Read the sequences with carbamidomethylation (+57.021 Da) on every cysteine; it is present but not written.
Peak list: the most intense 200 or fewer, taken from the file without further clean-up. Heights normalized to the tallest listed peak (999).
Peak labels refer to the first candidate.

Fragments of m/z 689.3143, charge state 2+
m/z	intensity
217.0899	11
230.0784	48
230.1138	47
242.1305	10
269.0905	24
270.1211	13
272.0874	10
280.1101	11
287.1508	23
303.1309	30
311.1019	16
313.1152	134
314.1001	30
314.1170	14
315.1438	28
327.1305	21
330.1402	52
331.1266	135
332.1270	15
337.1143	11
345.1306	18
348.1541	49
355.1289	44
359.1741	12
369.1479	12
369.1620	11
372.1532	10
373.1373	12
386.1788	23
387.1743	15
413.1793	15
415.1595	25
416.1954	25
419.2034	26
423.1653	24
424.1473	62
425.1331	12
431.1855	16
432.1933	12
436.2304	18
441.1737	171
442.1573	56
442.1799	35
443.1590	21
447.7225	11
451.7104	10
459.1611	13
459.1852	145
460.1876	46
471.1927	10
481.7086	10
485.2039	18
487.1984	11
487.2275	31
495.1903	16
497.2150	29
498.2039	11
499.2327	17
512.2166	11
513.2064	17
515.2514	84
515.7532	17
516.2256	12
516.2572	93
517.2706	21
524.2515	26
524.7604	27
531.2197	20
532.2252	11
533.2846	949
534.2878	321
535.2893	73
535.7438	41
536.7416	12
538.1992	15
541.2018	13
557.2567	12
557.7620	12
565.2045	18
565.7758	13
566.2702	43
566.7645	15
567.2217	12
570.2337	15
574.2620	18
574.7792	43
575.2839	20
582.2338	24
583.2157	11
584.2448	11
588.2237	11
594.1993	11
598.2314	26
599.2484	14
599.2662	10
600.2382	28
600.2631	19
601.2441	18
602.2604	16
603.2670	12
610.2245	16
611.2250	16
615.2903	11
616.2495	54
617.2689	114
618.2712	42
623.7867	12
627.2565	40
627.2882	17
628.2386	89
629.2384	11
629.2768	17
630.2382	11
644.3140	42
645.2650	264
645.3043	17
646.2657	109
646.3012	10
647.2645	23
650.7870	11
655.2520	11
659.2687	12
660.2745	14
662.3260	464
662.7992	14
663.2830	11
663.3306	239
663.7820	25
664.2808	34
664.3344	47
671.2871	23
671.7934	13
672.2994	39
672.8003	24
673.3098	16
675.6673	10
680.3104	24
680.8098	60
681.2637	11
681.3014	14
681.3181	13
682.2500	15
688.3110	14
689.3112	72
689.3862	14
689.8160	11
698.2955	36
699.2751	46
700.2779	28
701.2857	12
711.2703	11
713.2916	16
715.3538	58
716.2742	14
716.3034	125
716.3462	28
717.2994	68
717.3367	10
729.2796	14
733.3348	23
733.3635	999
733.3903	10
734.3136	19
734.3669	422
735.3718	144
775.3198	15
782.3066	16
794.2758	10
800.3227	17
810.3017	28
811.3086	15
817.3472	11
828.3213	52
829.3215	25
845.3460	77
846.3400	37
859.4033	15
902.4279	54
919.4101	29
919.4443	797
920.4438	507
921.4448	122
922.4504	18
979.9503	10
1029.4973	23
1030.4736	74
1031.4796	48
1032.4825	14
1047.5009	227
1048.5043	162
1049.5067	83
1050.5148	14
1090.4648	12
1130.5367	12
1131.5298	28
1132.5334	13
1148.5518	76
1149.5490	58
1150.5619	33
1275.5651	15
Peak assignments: none
Possible sequences: not identified
Neutral mass: 1376.614 Da

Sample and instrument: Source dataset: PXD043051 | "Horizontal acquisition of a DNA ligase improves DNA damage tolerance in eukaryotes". The sample material stems from Adineta vaga. Sample conditions: material: whole animal soluble protein extract. The digest was prepared with trypsin. MS/MS acquired on timsTOF Pro.